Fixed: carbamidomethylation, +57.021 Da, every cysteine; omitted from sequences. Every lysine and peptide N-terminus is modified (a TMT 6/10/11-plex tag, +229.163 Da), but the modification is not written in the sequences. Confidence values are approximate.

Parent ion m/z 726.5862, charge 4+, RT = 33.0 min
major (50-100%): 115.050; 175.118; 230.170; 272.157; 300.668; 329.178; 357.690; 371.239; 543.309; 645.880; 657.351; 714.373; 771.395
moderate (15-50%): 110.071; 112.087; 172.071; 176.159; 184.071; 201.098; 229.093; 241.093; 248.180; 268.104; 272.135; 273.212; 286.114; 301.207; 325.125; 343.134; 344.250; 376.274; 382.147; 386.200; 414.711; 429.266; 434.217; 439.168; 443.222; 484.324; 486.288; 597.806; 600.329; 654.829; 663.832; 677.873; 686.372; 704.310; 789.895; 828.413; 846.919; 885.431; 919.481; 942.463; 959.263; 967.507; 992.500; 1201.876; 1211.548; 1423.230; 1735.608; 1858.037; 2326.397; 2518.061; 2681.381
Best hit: AAGGGGGGGGGGGGGGGGGGVGGGGAGGGAGGGRS[Phospho]PVR 0.90
Monoisotopic mass: 2902.3131 Da
Protein: Short stature homeobox protein 2 (SHOX2, O60902)
Precursor neutral mass: 2902.316 Da
Order not fixed by the main ion series: A2-G3, G13-S35, P36-V37
Annotated peaks: y1 at 175.118; y3 at 371.239; cleaved tag at 230.170; b7 at 657.351; b8 at 714.373; b9 at 771.395; b5 at 543.309; b6 at 600.329; internal-GGGG at 229.093; internal-GGG at 172.071; b3 at 429.266; y17-H3PO4²⁺ at 654.829; b4 at 486.288; b1 at 301.207; b10 at 828.413; b11 at 885.431; a1 at 273.212; y23-H3PO4²⁺ at 846.919; R-NH3 immonium at 112.087; a2 at 344.250; y15-H3PO4²⁺ at 597.806; y21-H3PO4²⁺ at 789.895; b12 at 942.463

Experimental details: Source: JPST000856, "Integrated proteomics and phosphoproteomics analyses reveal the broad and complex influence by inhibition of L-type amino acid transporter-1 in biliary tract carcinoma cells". The sample was obtained from Homo sapiens. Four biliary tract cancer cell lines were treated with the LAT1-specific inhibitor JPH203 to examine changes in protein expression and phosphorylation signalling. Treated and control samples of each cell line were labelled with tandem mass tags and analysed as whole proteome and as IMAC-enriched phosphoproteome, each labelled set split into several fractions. Sample conditions: strain: KKU-100; material: biliary tract cancer cells; extract: IMAC phosphopeptide enrichment. The protease here was trypsin. MS instrument: Q Exactive.